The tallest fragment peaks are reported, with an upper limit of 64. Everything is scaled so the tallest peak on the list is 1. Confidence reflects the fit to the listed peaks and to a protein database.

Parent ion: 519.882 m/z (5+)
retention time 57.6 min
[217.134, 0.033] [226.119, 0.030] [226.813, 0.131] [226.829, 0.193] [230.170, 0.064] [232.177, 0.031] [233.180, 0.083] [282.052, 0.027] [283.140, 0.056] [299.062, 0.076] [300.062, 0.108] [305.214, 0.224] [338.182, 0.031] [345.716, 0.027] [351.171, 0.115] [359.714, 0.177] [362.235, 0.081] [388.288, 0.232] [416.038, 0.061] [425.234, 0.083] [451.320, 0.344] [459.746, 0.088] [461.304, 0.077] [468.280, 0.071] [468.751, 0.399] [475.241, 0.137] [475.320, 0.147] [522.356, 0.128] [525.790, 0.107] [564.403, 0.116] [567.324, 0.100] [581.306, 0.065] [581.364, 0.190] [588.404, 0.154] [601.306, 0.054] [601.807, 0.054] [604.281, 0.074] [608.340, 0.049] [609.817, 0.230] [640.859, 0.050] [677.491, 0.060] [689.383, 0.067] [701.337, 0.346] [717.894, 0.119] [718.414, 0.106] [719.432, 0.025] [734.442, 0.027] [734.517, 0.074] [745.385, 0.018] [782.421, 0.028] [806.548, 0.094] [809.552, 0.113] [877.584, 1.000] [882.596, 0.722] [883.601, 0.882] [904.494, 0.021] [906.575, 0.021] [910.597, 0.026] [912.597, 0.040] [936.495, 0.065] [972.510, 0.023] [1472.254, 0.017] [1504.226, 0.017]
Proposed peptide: [+304.2071]-YLHMSPQGPFK[+304.2071]PEHYR
Confidence: 99%
Chemical formula: C108[13C]14H181N27[15N]4O29S | Bonds covered: 13 of 15 | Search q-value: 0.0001 | Organism: Bdellovibrio bacteriovorus | Stretches of unproven order: P6-Q7, Y15-R16
Peaks accounted for:
  283.140 PQG internal
  305.214 intact tag
  338.182 y2
  351.171 y5++
  359.714 b3++
  425.234 b4++
  459.746 b5-H2O++
  468.280 b1
  468.751 b5++
  475.241 y3
  567.324 y6++
  581.306 b7++
  581.364 b2
  601.306 b8-NH3++
  601.807 b8-NH3++ 13C
  604.281 y4
  609.817 b8++
  640.859 y7++
  689.383 y8++
  701.337 y5
  717.894 y9++
  718.414 b3
  936.495 b5

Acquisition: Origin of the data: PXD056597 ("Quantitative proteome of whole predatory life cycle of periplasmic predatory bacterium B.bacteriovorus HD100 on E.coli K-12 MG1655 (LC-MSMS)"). The sample is from Bdellovibrio bacteriovorus HD100. Recorded for this sample: strain: HD100 and K-12 MG1655; material: cell pellet; genotype: wild type; medium: Ca/HEPES buffer. The proteins were cleaved with trypsin. Instrument of acquisition: Orbitrap Fusion Lumos.